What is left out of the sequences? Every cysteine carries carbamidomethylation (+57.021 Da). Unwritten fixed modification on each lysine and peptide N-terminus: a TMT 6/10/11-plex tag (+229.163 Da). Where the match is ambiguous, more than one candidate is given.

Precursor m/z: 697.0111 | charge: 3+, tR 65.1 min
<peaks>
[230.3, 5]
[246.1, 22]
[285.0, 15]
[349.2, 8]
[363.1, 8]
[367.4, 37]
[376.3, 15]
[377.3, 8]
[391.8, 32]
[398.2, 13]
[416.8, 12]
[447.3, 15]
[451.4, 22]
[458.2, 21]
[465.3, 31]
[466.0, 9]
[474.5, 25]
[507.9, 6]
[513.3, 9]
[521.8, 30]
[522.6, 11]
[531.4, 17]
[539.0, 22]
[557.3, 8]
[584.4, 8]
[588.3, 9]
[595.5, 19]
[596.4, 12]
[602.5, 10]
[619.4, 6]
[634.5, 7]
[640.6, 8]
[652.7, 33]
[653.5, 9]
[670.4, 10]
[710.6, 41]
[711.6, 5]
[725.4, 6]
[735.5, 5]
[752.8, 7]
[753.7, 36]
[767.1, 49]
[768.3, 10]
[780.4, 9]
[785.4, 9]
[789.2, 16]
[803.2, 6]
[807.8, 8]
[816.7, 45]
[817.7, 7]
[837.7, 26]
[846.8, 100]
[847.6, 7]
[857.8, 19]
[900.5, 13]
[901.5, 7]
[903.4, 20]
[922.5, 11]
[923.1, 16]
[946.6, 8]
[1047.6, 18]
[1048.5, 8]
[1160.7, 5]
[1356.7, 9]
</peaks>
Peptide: DADGHGFLFDDLVPDAR (almost certain)
Theoretical neutral mass: 2088.0115 Da | Mass error: -0.0 ppm | Matched intensity: 47% | Backbone bonds with an ion: 13 of 16 | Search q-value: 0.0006 | Neutral mass: 2088.011 Da | Order not fixed by the main ion series: D1-A2, P14-D15, A16-R17
Assignments:
<peaks>
[230.3, 5] [n/a]
[246.1, 22] [y2]
[285.0, 15] [n/a]
[349.2, 8] [n/a]
[363.1, 8] [b5^2+]
[367.4, 37] [n/a]
[376.3, 15] [n/a]
[377.3, 8] [n/a]
[391.8, 32] [b6^2+]
[398.2, 13] [b2-H2O]
[416.8, 12] [n/a]
[447.3, 15] [n/a]
[451.4, 22] [n/a]
[458.2, 21] [y4]
[465.3, 31] [b7^2+]
[466.0, 9] [n/a]
[474.5, 25] [n/a]
[507.9, 6] [n/a]
[513.3, 9] [n/a]
[521.8, 30] [b8^2+]
[522.6, 11] [n/a]
[531.4, 17] [b3]
[539.0, 22] [n/a]
[557.3, 8] [y5]
[584.4, 8] [n/a]
[588.3, 9] [b4]
[595.5, 19] [b9^2+]
[596.4, 12] [n/a]
[602.5, 10] [n/a]
[619.4, 6] [n/a]
[634.5, 7] [n/a]
[640.6, 8] [n/a]
[652.7, 33] [b10^2+]
[653.5, 9] [n/a]
[670.4, 10] [y6]
[710.6, 41] [b11^2+]
[711.6, 5] [n/a]
[725.4, 6] [b5]
[735.5, 5] [n/a]
[752.8, 7] [n/a]
[753.7, 36] [n/a]
[767.1, 49] [b12^2+]
[768.3, 10] [n/a]
[780.4, 9] [y14^2+]
[785.4, 9] [y7]
[789.2, 16] [n/a]
[803.2, 6] [n/a]
[807.8, 8] [n/a]
[816.7, 45] [b13^2+]
[817.7, 7] [n/a]
[837.7, 26] [y15^2+]
[846.8, 100] [n/a]
[847.6, 7] [n/a]
[857.8, 19] [n/a]
[900.5, 13] [y8]
[901.5, 7] [n/a]
[903.4, 20] [n/a]
[922.5, 11] [b15^2+]
[923.1, 16] [n/a]
[946.6, 8] [n/a]
[1047.6, 18] [y9]
[1048.5, 8] [y9 isotope]
[1160.7, 5] [y10]
[1356.7, 9] [n/a]
</peaks>

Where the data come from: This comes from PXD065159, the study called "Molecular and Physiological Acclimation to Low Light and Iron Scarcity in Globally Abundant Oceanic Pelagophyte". Sample from Pelagomonas calceolata. Recorded for this sample: strain: CCMP1756; material: cells; medium: Aquil synthetic seawater; mixed conditions: iron replete, deplete and resupply at high and low light, day and night, plus pooled reference; fraction: 4. Proteins were subjected to digestion with trypsin. The instrument in this experiment was LTQ Orbitrap Velos; ions were fragmented by CID. Fragment tolerance: 0.5 m/z.